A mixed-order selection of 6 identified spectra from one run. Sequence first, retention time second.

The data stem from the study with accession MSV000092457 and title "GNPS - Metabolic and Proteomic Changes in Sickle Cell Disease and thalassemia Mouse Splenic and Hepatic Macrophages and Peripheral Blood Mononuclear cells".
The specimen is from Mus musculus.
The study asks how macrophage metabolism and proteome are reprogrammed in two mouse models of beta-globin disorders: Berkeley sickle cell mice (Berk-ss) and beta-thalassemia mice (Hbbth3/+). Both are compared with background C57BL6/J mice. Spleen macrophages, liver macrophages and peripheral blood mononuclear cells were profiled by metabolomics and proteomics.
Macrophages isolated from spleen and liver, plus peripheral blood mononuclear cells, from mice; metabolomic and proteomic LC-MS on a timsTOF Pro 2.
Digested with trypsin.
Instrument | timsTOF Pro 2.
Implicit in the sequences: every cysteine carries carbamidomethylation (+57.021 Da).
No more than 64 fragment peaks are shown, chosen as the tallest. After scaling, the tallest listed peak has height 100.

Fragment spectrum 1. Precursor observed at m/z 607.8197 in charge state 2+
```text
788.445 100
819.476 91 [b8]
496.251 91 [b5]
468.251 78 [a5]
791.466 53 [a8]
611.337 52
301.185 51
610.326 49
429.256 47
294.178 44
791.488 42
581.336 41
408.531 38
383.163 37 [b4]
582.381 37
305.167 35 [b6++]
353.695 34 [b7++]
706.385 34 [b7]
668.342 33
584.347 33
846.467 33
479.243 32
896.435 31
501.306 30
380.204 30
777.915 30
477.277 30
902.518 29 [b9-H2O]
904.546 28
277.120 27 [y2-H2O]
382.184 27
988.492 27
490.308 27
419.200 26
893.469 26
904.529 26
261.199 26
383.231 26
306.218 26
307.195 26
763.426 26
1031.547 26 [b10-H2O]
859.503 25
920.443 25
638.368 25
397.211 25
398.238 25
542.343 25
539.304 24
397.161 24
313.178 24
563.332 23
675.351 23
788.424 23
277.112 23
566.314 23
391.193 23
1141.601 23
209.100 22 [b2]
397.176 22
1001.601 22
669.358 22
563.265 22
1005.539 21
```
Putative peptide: HASSILPITEF (prob. 0.95)
Elution time: 36.3 minutes

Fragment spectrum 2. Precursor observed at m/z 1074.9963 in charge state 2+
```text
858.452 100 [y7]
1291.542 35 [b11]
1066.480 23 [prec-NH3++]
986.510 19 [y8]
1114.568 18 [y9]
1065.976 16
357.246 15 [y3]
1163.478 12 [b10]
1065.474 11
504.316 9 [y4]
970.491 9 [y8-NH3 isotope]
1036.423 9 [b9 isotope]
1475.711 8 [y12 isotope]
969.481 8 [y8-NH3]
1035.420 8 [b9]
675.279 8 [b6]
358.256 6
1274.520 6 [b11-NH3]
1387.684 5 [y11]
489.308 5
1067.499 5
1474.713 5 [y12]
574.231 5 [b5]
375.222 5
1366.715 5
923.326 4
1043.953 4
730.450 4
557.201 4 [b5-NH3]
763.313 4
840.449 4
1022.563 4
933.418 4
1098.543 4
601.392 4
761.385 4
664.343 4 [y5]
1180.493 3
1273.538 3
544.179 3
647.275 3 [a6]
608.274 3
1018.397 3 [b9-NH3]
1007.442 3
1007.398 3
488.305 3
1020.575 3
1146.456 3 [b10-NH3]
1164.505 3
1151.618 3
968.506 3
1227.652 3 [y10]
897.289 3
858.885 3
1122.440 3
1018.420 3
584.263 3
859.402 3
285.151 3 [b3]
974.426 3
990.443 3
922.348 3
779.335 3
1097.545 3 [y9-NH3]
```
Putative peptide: GLNCETSCLQQPPCFPLK (prob. 0.99)
Elution time: 29.7 minutes

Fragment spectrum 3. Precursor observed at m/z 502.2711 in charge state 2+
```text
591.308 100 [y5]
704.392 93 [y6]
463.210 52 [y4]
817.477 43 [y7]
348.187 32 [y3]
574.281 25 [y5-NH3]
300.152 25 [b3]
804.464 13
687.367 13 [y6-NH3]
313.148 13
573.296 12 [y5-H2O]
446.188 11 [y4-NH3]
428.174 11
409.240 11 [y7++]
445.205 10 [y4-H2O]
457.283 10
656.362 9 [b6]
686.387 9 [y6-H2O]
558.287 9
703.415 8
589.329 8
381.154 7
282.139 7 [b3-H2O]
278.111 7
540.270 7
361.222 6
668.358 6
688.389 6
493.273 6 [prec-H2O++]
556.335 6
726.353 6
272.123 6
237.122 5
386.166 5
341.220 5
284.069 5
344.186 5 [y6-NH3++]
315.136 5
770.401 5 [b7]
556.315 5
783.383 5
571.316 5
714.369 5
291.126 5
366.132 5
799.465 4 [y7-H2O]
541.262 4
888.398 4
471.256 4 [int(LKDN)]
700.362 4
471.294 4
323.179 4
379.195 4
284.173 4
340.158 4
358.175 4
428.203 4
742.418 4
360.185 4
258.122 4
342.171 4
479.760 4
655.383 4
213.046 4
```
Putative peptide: GELLKDNSK (prob. 0.99)
Elution time: 22.8 minutes

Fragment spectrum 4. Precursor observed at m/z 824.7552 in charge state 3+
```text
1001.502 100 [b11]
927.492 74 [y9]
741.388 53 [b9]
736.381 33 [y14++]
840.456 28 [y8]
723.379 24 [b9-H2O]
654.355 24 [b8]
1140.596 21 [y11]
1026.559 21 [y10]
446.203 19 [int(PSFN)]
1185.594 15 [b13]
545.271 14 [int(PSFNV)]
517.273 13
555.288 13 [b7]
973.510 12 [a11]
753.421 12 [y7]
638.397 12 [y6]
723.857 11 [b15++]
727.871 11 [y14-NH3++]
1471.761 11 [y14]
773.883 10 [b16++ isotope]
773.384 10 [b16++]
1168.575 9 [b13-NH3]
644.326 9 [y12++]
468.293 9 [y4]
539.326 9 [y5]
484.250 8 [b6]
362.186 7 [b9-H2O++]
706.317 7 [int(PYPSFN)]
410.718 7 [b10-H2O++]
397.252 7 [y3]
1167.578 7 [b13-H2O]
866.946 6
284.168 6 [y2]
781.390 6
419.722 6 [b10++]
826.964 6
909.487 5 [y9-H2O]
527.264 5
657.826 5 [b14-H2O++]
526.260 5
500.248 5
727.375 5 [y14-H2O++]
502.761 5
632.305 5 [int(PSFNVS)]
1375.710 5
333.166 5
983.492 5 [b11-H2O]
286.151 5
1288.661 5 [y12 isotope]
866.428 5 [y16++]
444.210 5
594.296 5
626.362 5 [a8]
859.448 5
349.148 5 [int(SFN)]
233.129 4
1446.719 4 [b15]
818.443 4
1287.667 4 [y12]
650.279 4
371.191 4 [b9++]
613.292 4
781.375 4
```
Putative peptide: KGGPGSAVSPYPSFNVSSDVAALHK (prob. 0.99)
Elution time: 27.2 minutes

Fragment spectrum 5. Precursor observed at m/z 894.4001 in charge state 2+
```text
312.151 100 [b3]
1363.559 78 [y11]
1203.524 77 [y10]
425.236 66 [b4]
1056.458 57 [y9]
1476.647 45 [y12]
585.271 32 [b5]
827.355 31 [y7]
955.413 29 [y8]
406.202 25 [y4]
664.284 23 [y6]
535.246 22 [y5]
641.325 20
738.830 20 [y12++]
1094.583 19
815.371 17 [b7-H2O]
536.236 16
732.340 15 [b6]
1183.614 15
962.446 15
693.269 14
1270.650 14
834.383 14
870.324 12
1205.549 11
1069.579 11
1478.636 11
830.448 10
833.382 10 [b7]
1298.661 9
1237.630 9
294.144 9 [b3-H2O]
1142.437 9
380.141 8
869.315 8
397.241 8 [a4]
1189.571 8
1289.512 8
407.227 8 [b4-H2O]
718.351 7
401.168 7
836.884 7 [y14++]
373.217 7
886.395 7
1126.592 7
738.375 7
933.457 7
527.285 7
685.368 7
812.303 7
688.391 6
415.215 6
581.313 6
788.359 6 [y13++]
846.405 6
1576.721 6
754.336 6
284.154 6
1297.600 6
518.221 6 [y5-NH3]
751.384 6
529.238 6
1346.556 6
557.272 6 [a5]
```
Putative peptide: DPVLCFTQYEESSGR (prob. 0.99)
Elution time: 31.0 minutes

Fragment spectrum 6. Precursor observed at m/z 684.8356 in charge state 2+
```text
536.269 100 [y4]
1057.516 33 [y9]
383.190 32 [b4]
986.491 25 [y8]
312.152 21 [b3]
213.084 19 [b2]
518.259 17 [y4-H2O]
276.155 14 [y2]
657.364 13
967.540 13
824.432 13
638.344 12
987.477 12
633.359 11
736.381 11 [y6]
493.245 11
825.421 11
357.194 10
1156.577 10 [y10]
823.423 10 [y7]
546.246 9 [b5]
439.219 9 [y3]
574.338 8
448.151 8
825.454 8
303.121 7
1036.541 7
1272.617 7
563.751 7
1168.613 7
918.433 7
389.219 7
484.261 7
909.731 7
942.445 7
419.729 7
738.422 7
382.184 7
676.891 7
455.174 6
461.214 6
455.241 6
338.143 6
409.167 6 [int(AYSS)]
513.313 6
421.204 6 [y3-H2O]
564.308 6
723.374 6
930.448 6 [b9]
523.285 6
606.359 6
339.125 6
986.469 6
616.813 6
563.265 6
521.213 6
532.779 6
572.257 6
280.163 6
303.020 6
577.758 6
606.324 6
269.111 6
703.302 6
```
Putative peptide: PDVAYSSIPYEK (prob. 0.99)
Elution time: 27.1 minutes